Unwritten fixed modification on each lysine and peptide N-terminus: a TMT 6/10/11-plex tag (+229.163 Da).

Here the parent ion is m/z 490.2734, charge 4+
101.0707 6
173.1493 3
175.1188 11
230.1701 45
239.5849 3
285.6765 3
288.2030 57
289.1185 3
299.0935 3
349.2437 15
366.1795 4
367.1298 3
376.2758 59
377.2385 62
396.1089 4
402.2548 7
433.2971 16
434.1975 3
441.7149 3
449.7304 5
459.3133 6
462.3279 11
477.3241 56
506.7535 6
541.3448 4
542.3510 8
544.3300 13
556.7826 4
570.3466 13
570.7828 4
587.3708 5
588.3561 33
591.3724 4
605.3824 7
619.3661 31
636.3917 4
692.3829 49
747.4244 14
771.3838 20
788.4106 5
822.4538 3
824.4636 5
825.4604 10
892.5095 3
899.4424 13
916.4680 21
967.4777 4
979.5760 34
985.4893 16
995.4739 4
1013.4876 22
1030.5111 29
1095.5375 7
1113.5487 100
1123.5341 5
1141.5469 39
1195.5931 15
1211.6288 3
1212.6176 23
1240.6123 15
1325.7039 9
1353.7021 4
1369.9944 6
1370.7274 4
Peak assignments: no assignments
Proposed sequence: none found

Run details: In terms of species, the sample is from Canis lupus familiaris. The sample: strain: MDCK-II. Protease: trypsin. Source instrument: Orbitrap Fusion Lumos.